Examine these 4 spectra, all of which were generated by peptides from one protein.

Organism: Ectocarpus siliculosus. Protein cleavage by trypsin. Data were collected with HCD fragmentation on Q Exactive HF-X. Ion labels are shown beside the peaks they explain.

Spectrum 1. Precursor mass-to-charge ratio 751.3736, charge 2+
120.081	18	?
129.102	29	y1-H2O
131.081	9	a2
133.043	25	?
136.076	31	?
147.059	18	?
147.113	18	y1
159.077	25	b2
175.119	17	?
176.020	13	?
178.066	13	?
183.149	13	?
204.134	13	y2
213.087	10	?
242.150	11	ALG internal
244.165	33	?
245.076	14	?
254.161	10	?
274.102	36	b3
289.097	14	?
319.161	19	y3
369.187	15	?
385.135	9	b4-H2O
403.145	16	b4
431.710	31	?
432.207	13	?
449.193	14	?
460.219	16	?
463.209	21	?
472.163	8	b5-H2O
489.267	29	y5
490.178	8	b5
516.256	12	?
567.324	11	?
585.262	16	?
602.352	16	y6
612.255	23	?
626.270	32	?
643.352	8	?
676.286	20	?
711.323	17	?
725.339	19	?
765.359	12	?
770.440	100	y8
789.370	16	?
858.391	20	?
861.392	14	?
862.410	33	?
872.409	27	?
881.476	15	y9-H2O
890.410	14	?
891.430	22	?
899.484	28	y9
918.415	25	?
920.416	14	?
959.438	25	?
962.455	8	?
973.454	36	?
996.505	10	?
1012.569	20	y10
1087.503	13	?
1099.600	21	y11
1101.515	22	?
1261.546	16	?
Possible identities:
- TGDESLEPALGIDGK (very strong)

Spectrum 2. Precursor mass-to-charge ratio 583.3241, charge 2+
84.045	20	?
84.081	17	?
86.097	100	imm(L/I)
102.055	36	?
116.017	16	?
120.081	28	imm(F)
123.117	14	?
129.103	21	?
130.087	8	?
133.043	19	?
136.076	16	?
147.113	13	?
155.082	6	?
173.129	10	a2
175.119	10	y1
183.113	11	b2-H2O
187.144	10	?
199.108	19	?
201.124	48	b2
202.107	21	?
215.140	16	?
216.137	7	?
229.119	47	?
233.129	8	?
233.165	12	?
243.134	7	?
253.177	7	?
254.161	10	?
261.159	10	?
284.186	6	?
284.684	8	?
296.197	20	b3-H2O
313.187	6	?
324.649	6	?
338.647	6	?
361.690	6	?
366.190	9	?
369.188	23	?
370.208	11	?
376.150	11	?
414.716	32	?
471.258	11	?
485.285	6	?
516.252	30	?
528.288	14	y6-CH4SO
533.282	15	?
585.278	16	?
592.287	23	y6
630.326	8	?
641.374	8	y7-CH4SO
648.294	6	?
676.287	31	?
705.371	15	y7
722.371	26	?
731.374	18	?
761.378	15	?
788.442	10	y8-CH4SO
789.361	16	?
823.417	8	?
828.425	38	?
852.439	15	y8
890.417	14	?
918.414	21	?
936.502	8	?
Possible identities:
- VTIFIGM[+15.9949]AAAR (very strong)

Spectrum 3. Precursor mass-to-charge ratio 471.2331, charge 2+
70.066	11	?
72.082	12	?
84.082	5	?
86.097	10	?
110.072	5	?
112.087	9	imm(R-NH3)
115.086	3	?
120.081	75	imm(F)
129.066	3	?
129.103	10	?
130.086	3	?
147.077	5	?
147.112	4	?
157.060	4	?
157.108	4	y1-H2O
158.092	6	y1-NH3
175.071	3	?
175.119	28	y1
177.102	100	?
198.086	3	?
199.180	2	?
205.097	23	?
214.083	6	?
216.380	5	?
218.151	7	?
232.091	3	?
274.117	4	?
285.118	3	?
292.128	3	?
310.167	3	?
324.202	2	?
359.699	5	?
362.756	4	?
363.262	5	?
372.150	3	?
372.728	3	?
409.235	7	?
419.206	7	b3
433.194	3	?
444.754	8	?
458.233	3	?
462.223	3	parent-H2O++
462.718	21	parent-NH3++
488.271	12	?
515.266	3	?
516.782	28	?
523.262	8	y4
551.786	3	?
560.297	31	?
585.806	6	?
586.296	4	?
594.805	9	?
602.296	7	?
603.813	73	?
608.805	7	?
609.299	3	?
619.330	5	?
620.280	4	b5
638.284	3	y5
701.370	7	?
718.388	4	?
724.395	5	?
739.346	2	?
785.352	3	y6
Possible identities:
- RFDSNFR (very strong)

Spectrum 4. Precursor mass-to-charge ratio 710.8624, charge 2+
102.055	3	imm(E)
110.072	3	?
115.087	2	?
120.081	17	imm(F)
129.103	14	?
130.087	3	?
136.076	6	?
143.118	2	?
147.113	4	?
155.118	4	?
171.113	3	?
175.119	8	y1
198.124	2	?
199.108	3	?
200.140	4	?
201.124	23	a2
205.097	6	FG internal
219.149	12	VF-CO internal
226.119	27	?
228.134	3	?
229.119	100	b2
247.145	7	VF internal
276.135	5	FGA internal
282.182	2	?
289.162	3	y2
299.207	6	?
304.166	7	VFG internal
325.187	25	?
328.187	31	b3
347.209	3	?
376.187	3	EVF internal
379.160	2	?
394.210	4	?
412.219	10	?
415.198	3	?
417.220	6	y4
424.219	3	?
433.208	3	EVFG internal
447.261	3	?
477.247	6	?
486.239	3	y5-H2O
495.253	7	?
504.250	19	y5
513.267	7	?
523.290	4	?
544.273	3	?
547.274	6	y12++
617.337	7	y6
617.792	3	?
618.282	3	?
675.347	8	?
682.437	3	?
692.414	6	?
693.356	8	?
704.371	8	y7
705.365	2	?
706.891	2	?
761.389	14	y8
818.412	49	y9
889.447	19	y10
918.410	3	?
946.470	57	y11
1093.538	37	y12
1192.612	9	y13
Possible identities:
- VEVFGAGGSISGANR (very strong)

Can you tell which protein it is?
Inositol 2-dehydrogenase (Esi_0249_0030, D7FTB5).

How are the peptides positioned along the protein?
RFDSNFR (175-181), VEVFGAGGSISGANR (290-304), TGDESLEPALGIDGK (347-361), VTIFIGMAAAR (362-372).

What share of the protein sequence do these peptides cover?
Of the 391 residues in the protein, the peptides cover 48, or 12%.